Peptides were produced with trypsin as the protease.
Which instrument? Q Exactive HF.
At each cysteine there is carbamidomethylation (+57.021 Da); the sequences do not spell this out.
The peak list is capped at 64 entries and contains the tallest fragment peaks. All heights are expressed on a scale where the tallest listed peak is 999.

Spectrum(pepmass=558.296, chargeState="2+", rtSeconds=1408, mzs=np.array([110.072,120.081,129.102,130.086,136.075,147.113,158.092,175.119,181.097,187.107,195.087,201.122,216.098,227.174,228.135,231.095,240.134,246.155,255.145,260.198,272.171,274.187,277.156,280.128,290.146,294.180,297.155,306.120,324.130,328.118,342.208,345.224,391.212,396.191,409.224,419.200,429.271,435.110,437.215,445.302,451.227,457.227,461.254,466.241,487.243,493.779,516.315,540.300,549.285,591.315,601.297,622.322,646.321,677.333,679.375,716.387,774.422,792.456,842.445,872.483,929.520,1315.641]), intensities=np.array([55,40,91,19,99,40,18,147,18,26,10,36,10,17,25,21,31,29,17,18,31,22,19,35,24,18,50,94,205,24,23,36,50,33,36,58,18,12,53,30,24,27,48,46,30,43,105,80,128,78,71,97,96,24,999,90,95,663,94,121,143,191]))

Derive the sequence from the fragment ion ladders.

With m/z 558.296 and charge 2+, the precursor has a neutral mass of 1114.577 Da.

y series read C-terminus first; origin at water plus a proton (19.018):
y1 175.119: +156.101 = R
y2 290.146: +115.027 = D
y4 516.315: +226.169 = tentatively L/I + L/I
y5 679.375: +163.060 = Y
y6 792.456: +113.081 = L/I
y7 929.520: +137.064 = H
Step from the last y ion to MH+: 186.06 = a gap (could be W, or A + D, or E + G, in either order)

The b series is read from the N-terminus and starts from a proton (1.007):
b ion 324.130: +323.123 = a gap (could be H + W, in either order)
b ion 437.215: +113.085 = L/I

So far the sequence reads <186.06>HLY<226.169>DR, with masses in place of the unread parts. I and L are not distinguished.

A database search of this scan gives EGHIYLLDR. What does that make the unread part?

186.06 = EG (calculated 186.064)
226.169 = LL (calculated 226.168)
Total: 1114.577 Da calculated, 1114.577 Da from the precursor.

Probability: 0.99
Fragment assignments: H immonium (110.07) | Y immonium (136.08) | y(1)-NH3 (158.09) | y(1) (175.12) | internal GH (195.09) | internal LL (227.17) | internal IY (277.16) | y(2) (290.15) | b(3)-H2O (306.12) | b(3) (324.13) | b(4)-H2O (419.20) | b(4) (437.22) | y(8)^2+ (493.78) | y(4) (516.32) | precursor-H2O^2+ (549.29) | y(5) (679.38) | y(6) (792.46) | y(7) (929.52)